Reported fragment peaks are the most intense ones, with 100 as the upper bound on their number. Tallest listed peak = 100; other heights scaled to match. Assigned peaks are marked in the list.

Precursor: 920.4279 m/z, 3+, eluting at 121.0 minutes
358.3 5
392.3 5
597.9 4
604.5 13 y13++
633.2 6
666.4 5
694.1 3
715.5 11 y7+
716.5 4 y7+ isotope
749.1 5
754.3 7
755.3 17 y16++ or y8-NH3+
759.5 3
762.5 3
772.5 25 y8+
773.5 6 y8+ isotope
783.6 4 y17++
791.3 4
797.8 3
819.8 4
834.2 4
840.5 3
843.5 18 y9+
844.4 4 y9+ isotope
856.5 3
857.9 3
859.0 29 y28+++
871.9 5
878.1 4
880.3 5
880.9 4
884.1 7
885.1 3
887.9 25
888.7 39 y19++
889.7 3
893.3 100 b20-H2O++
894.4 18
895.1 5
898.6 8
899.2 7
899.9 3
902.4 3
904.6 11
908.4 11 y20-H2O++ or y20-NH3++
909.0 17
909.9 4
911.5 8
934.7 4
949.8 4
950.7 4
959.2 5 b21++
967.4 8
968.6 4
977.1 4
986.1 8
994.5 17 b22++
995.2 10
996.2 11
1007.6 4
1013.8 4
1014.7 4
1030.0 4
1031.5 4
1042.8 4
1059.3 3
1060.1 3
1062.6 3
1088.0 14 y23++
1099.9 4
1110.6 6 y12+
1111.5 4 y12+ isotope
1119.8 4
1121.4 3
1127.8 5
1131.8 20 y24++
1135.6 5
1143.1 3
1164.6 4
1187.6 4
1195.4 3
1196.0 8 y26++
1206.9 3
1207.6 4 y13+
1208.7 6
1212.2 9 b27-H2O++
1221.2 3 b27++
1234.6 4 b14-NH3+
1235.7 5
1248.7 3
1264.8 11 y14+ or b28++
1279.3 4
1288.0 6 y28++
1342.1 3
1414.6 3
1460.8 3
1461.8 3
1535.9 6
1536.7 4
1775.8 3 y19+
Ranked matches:
1) QGPSGASGERGPP[+15.9949]GP[+15.9949]MGPPGLAGPP[+15.9949]GESGR (unlikely)
2) QGPSGASGERGPP[+15.9949]GPM[+15.9949]GPPGLAGPP[+15.9949]GESGR (unlikely)
3) QGPSGASGERGP[+15.9949]P[+15.9949]GPMGPPGLAGPP[+15.9949]GESGR (unlikely)
Observed mass: 2758.262 Da

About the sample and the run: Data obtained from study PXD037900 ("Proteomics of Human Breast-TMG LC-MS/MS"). Sample details: organism: Homo sapiens; material: decellularized breast tissue extracellular matrix; method: nanoLC-MS/MS, LTQ-Orbitrap Elite. The digest was prepared with trypsin. Fragmentation was carried out by CID. The fragment scans are low resolution (about ±0.5 m/z).